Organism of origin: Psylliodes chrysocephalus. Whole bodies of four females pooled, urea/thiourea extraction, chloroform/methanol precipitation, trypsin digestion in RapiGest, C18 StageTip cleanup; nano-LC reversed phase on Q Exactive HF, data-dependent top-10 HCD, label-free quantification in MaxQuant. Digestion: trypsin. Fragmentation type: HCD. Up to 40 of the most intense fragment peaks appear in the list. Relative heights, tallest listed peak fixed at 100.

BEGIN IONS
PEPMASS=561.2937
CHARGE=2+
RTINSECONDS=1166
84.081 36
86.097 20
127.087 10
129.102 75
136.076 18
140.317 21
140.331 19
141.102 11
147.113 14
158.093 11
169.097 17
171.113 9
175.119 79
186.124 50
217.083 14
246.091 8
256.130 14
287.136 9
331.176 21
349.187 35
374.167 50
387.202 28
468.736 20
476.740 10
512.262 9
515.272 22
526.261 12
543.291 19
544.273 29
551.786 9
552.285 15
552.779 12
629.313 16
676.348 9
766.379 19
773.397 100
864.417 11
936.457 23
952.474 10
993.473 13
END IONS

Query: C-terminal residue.
Residue: arginine (R).

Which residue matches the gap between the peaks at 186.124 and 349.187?
Gap 163.063: tyrosine (Y), residue mass 163.063.

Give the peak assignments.
y1 +R at 175.119 | y5 at 676.348 | y6 +P at 773.397 | y6²⁺ at 387.202 | y7 +Y at 936.457 | y7²⁺ at 468.736 | b2 +GK at 186.124 | b3 +Y at 349.187 | y1-NH3 at 158.093 | b2-NH3 at 169.097 | b3-H2O at 331.176 | precursor-H2O²⁺ at 552.285 | precursor-NH3²⁺ at 552.779 | imm K-NH3 at 84.081 | imm L/I at 86.097 | imm Y at 136.076

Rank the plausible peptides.
GKYPLEC(+57.02)VR (prob. 98%)

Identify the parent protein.
Pyruvate kinase (PSYICH_LOCUS8214, A0A9P0GF63), residues 407 to 415.

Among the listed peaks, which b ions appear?
b2 and b3.

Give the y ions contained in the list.
y1, y5, y6 and y7.

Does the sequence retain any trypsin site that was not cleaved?
Yes, 1; the enzyme did not cut after K2.